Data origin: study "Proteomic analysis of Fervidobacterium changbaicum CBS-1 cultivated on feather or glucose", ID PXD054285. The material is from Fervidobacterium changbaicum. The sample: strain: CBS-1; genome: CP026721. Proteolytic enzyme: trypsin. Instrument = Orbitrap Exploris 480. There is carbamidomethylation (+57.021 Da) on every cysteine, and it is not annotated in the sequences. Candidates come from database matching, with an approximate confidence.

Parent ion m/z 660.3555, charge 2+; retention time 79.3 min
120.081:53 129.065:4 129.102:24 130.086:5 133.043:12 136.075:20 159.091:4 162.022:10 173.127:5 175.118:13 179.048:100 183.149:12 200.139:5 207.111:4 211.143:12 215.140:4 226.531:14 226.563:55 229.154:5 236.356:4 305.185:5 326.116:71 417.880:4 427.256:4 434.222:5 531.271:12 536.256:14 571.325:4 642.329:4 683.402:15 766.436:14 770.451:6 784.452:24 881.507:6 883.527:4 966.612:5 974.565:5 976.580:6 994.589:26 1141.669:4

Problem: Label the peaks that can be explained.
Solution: 120.081: Imm-F, 133.043: Imm-C(cam), 179.048: y1+, 183.149: int(PI-CO), 200.139: b2+, 211.143: int(PI), 215.140: int(LT), 326.116: y2+, 536.256: y4+, 571.325: b11++, 683.402: b7+, 766.436: b8-H2O+, 784.452: b8+, 881.507: b9+, 976.580: b10-H2O+, 994.589: b10+, 1141.669: b11+

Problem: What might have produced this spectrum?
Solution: KALAEGLTPIFC
Confidence: confident, 99%

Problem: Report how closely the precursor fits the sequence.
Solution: The mass error is +0.7 ppm, as the calculated m/z is 660.3550.

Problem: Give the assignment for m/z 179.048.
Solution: At m/z 179.048: y1+, corresponding to the last residue (C), charge 1+.

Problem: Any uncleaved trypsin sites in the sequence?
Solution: The missed-cleavage count is 1, with no cut after K1.